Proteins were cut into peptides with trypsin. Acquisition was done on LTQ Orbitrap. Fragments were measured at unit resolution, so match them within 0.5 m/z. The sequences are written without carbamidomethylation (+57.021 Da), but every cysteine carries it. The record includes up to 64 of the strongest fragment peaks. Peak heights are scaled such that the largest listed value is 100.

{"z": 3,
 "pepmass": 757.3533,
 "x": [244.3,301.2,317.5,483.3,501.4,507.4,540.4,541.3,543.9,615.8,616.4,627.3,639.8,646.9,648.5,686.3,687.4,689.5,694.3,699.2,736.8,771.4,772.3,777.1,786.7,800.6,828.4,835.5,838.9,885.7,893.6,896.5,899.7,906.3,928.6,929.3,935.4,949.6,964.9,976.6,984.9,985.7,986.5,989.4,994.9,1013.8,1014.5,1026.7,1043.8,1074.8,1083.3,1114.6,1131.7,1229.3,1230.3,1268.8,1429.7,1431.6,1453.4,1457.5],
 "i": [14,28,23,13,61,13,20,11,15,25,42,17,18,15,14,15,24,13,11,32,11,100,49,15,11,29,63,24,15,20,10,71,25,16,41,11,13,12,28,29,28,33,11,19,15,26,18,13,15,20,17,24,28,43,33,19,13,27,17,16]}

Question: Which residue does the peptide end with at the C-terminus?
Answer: Lysine, K.

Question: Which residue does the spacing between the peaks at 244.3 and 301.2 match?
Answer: Delta = 56.9; match: glycine (G) (residue mass 57.0).

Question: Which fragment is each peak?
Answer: 244.3 [y2] | 301.2 [y3] | 501.4 [y5] | 616.4 [y6] | 800.6 [y8] | 928.6 [y9] | 838.9 [y15^2+] | 896.5 [y16^2+] | 771.4 [b13^2+] | 828.4 [b14^2+] | 885.7 [b15^2+] | 985.7 [b17^2+] | 483.3 [y5-H2O] | 1131.7 [b10-H3PO4] | 976.6 [b17-H2O^2+] | 1013.8 [b19-H3PO4^2+]

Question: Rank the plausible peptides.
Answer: VVS(+79.97)IDTEEEFLQALDEAGPK
Chance of being right: 90%
Alternatives: VVSIDT(+79.97)EEEFLQALDEAGPK [10%]
Localization is not certain.

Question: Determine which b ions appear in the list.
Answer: b13, b14, b15 and b17.

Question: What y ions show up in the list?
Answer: y2, y3, y5, y6, y8, y9, y15 and y16.

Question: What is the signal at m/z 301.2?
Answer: Peak m/z 301.2 -> y3: the last 3 residues (GPK), charge 1+.

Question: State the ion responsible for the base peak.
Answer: m/z 771.4: b13^2+, the first 13 residues (VVSIDTEEEFLQA), charge 2+.